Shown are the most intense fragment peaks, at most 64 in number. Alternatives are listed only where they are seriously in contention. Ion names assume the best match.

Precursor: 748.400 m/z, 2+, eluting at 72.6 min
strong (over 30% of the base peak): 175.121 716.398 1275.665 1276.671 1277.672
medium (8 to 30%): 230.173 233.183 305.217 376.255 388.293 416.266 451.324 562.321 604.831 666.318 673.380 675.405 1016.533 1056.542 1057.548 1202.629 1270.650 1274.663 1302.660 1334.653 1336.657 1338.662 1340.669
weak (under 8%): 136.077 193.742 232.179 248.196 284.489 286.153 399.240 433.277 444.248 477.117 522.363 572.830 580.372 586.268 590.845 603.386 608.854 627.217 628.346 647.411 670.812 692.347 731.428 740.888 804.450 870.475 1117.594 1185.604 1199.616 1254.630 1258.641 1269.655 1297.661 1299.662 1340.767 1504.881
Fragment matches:
* 175.121 = y1
* 416.266 = y3
* 692.347 = y5
* 376.255 = b1
* 433.277 = b2
* 562.321 = b3
* 675.405 = b4
* 804.450 = b5
* 286.153 = y2-NH3
* 399.240 = y3-NH3
* 628.346 = y5-CH4SO
* 870.475 = y7-CH4SO
* 1056.542 = y9-CH4SO
* 1016.533 = b7-CH4SO
* 647.411 = a4
* 716.398 = precursor-CH4SO 2+
* 305.217 = cleaved tag
* 1057.548 = y9-CH4SO 13C
Likeliest peptide: (tmtpro)-AGEIEM(ox)ELQR 90%
Mods: a TMTpro tag on the N-terminus and oxidation on M6; Molecular formula: C56[13C]7H107N15[15N]2O22S; Bonds covered: 7 of 9; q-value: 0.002; From protein: Alanine aminotransferase 2 (Gpt2, Q8BGT5); Order taken from the database: M6-E7, L8-Q9

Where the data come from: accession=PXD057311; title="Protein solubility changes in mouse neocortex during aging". Biological source: Mus musculus. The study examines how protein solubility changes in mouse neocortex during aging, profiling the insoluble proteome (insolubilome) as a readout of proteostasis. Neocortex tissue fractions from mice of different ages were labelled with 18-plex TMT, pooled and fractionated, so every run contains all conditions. Experimental condition: run type: fraction series; material: neocortex; fraction: basic pH fraction 30. Proteins were cut into peptides with trypsin. Run on Orbitrap Exploris 480, fragmented with HCD.